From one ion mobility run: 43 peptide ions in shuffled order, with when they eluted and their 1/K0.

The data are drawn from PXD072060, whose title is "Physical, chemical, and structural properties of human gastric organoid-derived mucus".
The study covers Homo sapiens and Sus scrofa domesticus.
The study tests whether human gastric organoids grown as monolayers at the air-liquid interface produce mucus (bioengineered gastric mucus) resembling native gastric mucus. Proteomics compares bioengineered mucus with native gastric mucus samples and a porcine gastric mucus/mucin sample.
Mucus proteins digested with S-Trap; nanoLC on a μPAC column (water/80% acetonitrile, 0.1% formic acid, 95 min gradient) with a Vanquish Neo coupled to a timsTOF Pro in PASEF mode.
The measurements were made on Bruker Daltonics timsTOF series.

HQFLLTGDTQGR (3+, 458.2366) RT 22.7 min; 1/K0 = 0.754
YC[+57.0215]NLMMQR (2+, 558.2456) RT 22.1 min; 1/K0 = 0.853
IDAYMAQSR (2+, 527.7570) RT 15.4 min; 1/K0 = 0.813
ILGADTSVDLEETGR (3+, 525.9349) RT 32.9 min; 1/K0 = 0.786
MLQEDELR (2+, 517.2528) RT 19.4 min; 1/K0 = 0.836
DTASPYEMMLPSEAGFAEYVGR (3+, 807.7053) RT 58.9 min; 1/K0 = 0.901
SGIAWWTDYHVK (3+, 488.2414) RT 43.5 min; 1/K0 = 0.743
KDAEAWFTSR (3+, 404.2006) RT 25.5 min; 1/K0 = 0.688
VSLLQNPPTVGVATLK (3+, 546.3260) RT 45.6 min; 1/K0 = 0.804
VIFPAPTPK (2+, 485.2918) RT 28.1 min; 1/K0 = 0.783
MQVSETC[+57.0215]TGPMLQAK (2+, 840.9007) RT 28.3 min; 1/K0 = 1.024
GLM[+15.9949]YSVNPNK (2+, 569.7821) RT 18.8 min; 1/K0 = 0.832
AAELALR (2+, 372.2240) RT 12.1 min; 1/K0 = 0.708
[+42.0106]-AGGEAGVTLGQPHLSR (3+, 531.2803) RT 30.0 min; 1/K0 = 0.830
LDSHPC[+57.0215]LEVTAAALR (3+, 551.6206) RT 35.9 min; 1/K0 = 0.777
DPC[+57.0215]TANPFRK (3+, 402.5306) RT 17.2 min; 1/K0 = 0.673
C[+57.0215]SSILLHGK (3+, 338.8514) RT 13.7 min; 1/K0 = 0.677
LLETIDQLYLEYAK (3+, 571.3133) RT 60.0 min; 1/K0 = 0.802
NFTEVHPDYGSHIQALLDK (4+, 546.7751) RT 43.8 min; 1/K0 = 0.849
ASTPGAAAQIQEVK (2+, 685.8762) RT 20.7 min; 1/K0 = 0.936
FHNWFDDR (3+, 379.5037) RT 29.8 min; 1/K0 = 0.680
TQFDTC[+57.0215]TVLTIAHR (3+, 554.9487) RT 38.2 min; 1/K0 = 0.818
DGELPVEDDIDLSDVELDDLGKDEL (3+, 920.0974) RT 64.1 min; 1/K0 = 1.015
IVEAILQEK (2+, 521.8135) RT 26.5 min; 1/K0 = 0.828
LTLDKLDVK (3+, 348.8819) RT 28.5 min; 1/K0 = 0.670
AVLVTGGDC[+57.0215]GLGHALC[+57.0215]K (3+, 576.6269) RT 32.6 min; 1/K0 = 0.834
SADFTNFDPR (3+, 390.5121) RT 27.9 min; 1/K0 = 0.728
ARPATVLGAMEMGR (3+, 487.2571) RT 33.3 min; 1/K0 = 0.794
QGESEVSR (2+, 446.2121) RT 2.3 min; 1/K0 = 0.786
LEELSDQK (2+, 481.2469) RT 10.5 min; 1/K0 = 0.797
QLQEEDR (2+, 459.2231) RT 3.0 min; 1/K0 = 0.788
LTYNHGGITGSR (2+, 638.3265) RT 14.8 min; 1/K0 = 0.937
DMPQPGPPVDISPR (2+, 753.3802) RT 33.0 min; 1/K0 = 0.955
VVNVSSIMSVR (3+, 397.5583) RT 38.7 min; 1/K0 = 0.716
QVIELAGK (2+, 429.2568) RT 18.7 min; 1/K0 = 0.744
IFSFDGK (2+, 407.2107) RT 26.2 min; 1/K0 = 0.732
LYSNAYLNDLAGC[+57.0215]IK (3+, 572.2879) RT 48.5 min; 1/K0 = 0.823
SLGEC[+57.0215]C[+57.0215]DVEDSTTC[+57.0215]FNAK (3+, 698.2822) RT 28.3 min; 1/K0 = 0.900
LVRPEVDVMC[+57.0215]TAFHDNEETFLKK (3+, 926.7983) RT 53.0 min; 1/K0 = 1.070
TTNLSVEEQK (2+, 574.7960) RT 12.1 min; 1/K0 = 0.839
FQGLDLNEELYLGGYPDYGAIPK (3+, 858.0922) RT 61.1 min; 1/K0 = 1.032
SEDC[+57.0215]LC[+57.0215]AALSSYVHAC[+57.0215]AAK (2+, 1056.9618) RT 47.1 min; 1/K0 = 1.203
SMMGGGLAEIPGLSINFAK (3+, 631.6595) RT 62.1 min; 1/K0 = 0.897